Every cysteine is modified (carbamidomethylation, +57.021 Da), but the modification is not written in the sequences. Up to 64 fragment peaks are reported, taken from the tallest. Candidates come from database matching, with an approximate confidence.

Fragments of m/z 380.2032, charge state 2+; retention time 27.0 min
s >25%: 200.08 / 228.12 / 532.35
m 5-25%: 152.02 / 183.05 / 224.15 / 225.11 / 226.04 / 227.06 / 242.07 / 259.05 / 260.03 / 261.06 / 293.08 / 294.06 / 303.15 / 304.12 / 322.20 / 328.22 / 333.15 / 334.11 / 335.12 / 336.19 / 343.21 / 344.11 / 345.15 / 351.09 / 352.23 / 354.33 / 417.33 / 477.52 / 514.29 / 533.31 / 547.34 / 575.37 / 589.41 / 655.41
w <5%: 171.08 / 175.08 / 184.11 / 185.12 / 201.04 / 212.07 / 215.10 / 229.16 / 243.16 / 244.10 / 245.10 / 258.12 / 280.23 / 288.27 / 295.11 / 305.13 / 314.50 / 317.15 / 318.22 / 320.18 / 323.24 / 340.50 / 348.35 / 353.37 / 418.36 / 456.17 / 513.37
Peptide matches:
  GIGDIER 55%
  AGDVIER 25%
  DAGVLER 10%
Different peptides fit this precursor.
Fragment assignments for the first candidate: 171.08 [b2]; 200.08 [a3]; 228.12 [b3]; 343.21 [b4]; 417.33 [y3]; 418.36 [y3 M+1]; 514.29 [y4-18]; 532.35 [y4]; 533.31 [y4 M+1]; 589.41 [y5]

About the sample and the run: Proteolysis was carried out with trypsin. Source instrument: LTQ Orbitrap XL ETD. Low-resolution MS/MS; allow 0.5 m/z on fragment masses.